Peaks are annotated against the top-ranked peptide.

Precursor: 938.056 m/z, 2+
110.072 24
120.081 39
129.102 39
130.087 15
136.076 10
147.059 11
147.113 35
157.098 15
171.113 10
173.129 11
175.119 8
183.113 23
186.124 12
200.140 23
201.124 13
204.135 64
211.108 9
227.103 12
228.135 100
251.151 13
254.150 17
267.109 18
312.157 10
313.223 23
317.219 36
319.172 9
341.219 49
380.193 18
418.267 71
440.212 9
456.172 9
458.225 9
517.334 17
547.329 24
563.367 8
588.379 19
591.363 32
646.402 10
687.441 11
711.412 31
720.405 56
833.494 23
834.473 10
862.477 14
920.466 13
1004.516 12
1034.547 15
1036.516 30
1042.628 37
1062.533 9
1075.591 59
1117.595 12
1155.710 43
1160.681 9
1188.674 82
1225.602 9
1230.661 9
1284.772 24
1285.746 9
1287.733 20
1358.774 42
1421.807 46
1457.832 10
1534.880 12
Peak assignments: y1 147.113 | y2 204.135 | y3 317.219 | y4 418.267 | y5 517.334 | y7 687.441 | y11 1042.628 | y12 1155.710 | y14 1421.807 | y14 2+ 711.412 | b2 157.098 | b3 228.135 | b4 341.219 | b6 591.363 | b7 720.405 | b8 833.494 | b11 1075.591 | b12 1188.674 | b13 1287.733 | b14 1358.774 | y1-NH3 130.087 | y2-H2O 186.124 | a2 129.102 | a3 200.140 | a4 313.223 | a6 563.367 | a12 1160.681 | int(VA) 171.113 | int(VT-CO) 173.129 | int(VT-H2O) 183.113 | int(VT) 201.124 | int(LH) 251.151 | int(HE) 267.109 | int(LHE) 380.193 | imm(H) 110.072
Peptide matches:
  GVAILHEIGANIVAVTLGK | near certain, 99%
Calculated monoisotopic mass: 1874.0989 Da
Bonds covered: 15 of 18
Source protein: Uncharacterized sugar kinase YdjE (ydjE, O34768)

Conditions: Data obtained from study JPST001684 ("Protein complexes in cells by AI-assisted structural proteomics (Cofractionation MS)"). Origin (species): Bacillus subtilis subsp. subtilis str. 168. Conditions of this sample: strain: 168. The digestion used trypsin. Instrument | Q Exactive.